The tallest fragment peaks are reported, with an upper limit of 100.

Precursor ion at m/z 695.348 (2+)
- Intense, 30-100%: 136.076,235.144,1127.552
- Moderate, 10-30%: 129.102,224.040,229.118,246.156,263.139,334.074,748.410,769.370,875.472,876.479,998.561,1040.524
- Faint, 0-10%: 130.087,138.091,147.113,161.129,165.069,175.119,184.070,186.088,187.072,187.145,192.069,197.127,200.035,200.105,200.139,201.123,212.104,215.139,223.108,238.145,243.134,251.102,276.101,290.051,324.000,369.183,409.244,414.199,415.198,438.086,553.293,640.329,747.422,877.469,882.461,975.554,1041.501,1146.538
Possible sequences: no reliable match
Precursor neutral mass: 1388.681 Da

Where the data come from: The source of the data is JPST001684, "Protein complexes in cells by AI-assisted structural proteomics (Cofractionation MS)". The sample is from Bacillus subtilis subsp. subtilis str. 168. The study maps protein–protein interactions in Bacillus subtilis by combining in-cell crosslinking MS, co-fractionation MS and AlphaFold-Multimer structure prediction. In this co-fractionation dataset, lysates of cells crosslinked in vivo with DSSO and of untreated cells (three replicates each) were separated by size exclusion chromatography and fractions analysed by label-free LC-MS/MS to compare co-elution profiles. Sample conditions: strain: 168. Protein cleavage by trypsin. Instrument of acquisition: Q Exactive.